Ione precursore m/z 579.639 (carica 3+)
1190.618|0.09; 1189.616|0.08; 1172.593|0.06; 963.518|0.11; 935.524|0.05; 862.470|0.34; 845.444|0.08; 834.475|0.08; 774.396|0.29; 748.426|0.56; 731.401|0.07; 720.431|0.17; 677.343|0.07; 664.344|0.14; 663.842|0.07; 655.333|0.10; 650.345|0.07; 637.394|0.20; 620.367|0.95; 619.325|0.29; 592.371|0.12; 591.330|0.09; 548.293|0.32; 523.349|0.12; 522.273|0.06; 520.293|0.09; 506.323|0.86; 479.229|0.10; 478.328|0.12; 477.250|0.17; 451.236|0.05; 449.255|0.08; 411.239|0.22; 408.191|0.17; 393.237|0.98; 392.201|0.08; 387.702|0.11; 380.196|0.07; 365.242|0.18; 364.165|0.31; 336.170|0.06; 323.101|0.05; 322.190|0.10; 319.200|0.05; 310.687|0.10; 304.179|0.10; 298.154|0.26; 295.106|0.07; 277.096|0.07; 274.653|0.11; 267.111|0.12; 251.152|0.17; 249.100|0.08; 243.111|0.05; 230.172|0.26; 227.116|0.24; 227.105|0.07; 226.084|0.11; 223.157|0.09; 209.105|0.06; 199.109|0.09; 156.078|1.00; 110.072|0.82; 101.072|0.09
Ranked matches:
- [TMT6plex]-YLNQNTPEHLAAH, probability 99%
Modified residues: a TMT 6/10/11-plex tag on the N-terminus
Molecular formula: C74[13C]4H118N21[15N]O23
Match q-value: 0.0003
Protein match: 3-isopropylmalate dehydratase small subunit (leuD, B8FUA0)
Position in protein: 21-33
Precursor neutral mass: 1735.895 Da
Residues whose order the peaks leave open: none
Annotation:
immonium Q	101.072
immonium H	110.072
y1	156.078
int(TP)	199.109
y2-H2O	209.105
int(HL-CO)	223.157
int(PE)	227.105
y2	227.116
tag ion	230.172
int(NQ)	243.111
int(EH-H2O)	249.100
int(HL)	251.152
int(EH)	267.111
y5^2+	274.653
y3	298.154
int(HLA)	322.190
int(PEH)	364.165
a1	365.242
int(EHL)	380.196
y7^2+	387.702
b1	393.237
y4	411.239
int(EHLA)	451.236
int(PEHL)	477.250
a2	478.328
b2	506.323
a3	592.371
int(PEHLAA)	619.325
b3	620.367
b9-NH3^2+	655.333
b9^2+	663.842
y6	677.343
a4	720.431
b4-NH3	731.401
b4	748.426
y7	774.396
a5	834.475
b5-NH3	845.444
b5	862.470
a6	935.524
b6	963.518
b8-NH3	1172.593
b8	1189.616
b8 isotope	1190.618

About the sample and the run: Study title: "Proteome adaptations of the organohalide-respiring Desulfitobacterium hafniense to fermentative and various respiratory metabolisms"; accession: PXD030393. Sample species: Desulfitobacterium hafniense DCB-2. Sample details: strain: DCB-2; material: cells; extract: OFF-Gel peptide fraction; fraction: 08. The digest was prepared with trypsin. MS/MS on Orbitrap Fusion Lumos, fragmentation by HCD.